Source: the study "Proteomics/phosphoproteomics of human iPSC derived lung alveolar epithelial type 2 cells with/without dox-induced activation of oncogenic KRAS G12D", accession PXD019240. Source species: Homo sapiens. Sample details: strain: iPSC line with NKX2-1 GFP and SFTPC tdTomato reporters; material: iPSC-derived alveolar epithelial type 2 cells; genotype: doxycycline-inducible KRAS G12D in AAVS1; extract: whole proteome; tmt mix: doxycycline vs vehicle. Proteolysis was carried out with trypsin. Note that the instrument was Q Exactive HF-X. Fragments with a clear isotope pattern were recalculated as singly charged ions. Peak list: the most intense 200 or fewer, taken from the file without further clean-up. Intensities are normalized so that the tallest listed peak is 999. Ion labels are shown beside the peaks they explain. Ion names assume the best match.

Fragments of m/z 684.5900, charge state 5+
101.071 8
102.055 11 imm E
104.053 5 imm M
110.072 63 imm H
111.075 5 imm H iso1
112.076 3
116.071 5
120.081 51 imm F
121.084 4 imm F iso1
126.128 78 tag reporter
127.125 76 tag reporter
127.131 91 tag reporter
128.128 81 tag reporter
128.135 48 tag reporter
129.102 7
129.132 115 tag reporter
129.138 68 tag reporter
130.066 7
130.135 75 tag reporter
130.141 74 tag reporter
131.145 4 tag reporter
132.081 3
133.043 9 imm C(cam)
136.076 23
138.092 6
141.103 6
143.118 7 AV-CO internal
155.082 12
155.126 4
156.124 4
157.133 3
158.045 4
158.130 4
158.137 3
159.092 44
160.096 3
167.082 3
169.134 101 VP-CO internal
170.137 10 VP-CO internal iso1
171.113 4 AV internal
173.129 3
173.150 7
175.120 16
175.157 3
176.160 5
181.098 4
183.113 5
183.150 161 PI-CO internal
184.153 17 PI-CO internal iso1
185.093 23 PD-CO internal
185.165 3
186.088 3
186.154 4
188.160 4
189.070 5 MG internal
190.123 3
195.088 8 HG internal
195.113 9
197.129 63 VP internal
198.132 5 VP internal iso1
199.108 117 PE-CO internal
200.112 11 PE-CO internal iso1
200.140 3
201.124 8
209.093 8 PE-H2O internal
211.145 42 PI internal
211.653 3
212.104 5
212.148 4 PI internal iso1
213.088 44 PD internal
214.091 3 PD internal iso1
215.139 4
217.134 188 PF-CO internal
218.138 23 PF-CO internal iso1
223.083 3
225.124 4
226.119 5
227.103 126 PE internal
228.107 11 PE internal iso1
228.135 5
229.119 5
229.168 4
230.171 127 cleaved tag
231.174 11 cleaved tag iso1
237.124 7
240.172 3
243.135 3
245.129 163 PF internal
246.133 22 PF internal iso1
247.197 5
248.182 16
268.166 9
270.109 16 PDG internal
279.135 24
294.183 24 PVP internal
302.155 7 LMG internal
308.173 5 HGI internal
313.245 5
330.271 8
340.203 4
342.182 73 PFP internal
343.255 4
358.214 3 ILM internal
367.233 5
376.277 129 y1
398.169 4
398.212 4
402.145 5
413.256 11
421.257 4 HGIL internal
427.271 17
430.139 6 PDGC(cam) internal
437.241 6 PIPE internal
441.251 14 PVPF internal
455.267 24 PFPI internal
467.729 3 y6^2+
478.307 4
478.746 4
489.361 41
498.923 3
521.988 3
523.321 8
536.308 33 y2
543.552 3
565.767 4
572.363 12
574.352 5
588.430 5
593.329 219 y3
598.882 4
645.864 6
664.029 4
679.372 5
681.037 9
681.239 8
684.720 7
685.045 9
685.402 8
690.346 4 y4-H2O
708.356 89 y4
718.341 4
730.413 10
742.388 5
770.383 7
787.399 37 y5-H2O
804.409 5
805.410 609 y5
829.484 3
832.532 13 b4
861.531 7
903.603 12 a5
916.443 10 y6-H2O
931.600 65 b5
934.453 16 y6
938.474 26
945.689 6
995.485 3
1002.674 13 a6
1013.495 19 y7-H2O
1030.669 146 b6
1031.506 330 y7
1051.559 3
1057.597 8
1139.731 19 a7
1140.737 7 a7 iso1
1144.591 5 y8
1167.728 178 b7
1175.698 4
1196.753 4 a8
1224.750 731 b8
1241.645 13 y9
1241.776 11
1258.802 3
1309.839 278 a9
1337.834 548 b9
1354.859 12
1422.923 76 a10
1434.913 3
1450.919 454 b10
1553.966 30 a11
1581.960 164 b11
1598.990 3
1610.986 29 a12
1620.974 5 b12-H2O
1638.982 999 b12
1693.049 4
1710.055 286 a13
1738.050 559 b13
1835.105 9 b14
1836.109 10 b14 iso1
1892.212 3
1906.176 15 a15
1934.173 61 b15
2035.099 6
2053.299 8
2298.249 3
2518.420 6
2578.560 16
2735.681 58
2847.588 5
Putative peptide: (tmt)-SSK(tmt)AVVHGILMGVPVPFPIPEPDGC(cam)K(tmt), 99%
Modified residues: a TMT 6/10/11-plex tag on the N-terminus, a TMT 6/10/11-plex tag on K3, carbamidomethylation on C25 and a TMT 6/10/11-plex tag on K26 | Formula: C148[13C]12H259N34[15N]3O40S2 | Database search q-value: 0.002 | Precursor neutral mass: 3417.914 Da | Order not fixed by the main ion series: S1-A4, P16-F17